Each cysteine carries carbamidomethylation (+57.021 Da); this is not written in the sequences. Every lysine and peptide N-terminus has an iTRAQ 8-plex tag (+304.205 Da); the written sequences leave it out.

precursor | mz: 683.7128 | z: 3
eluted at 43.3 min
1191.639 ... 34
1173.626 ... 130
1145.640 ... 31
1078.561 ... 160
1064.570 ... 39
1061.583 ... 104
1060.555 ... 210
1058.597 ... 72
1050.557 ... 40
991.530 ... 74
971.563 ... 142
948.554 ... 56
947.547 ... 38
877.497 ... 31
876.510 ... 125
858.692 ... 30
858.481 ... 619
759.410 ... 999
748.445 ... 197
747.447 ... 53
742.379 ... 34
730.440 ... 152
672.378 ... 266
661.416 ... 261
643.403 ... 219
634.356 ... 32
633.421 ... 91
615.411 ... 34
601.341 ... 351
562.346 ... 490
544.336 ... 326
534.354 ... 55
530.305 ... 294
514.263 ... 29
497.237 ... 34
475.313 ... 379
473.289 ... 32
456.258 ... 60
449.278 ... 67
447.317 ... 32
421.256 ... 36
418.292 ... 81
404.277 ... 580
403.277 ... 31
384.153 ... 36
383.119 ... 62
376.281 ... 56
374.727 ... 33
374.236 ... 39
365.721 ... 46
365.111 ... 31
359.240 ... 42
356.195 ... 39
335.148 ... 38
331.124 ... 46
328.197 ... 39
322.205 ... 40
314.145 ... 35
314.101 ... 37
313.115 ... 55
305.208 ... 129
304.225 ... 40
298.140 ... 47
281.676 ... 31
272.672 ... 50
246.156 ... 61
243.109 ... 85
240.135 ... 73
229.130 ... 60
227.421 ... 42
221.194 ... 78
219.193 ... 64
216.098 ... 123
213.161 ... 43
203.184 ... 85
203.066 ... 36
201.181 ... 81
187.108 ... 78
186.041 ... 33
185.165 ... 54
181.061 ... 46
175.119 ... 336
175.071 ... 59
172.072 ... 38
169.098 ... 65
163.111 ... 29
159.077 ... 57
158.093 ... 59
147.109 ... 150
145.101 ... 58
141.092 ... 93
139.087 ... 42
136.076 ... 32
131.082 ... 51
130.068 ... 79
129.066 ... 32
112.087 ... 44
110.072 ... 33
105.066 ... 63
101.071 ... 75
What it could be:
1. VASVSQN[Deamidated]SIVSAAGNIAR - 0.99
Modifications: deamidation on N7
Explained intensity: 76%
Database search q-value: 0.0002
Precursor neutral mass: 2048.117 Da
Annotation:
mz,ion
759.410,y8
858.481,y9
404.277,b1
562.346,b3
475.313,b2
601.341,y6
175.119,y1
544.336,b3-H2O
530.305,y5
672.378,y7
661.416,b4
643.403,b4-H2O
1060.555,b8-H2O
748.445,b5
1078.561,b8
730.440,b5-H2O
971.563,y10
1173.626,y12
876.510,b6
216.098,internal SQ
633.421,a4
243.109,internal AGN
187.108,internal SV
101.071,imm Q
991.530,b7
1058.597,y11
169.098,internal SV-H2O
246.156,y2
229.130,y2-NH3
456.258,y4-NH3
175.071,internal N[Deamidated]S-CO
158.093,y1-NH3
159.077,internal AS
376.281,a1
313.115,internal SQN[Deamidated]-H2O
534.354,a3
185.165,internal IV-CO
131.082,internal AS-CO
331.124,internal SQN[Deamidated]
112.087,imm R-NH3
213.161,internal IV
359.240,y3
356.195,internal AGNI
172.072,internal GN
203.066,internal N[Deamidated]S
314.145,internal AAGN
742.379,y8-NH3
1191.639,b9
129.066,internal AG
473.289,y4
447.317,a2

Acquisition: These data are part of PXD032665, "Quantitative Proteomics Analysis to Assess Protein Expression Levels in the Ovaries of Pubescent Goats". Organism: Capra hircus. The enzyme used for digestion was trypsin. MS used: Q Exactive HF.